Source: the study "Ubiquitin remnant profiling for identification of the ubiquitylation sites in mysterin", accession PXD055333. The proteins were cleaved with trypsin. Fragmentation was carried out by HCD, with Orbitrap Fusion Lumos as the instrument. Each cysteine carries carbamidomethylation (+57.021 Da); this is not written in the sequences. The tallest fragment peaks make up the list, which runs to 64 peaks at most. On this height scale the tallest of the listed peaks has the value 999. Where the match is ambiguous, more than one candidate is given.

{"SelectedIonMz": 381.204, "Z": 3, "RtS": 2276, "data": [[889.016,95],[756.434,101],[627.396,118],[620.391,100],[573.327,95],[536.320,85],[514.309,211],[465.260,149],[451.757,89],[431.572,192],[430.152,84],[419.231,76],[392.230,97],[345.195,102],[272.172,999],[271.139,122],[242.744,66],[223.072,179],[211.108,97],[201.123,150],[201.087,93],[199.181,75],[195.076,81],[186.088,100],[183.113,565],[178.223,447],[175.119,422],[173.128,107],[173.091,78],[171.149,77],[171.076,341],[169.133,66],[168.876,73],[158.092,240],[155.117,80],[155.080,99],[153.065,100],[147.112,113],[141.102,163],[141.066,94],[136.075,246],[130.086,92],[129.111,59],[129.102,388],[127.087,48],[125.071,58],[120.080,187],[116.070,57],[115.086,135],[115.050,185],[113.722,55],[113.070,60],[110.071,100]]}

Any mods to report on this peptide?
Yes. Modification list: a diglycine remnant of ubiquitin on K7.

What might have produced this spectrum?
NAAEELK[+114.0429]PR (secure, 99%)

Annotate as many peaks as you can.
158.092 (a2), 175.119 (y1), 186.088 (b2), 272.172 (y2), 514.309 (y3), 627.396 (y4), 756.434 (y5)

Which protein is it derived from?
mRNA export factor RAE1 (RAE1, P78406), residues 357 to 365.

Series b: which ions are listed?
b2.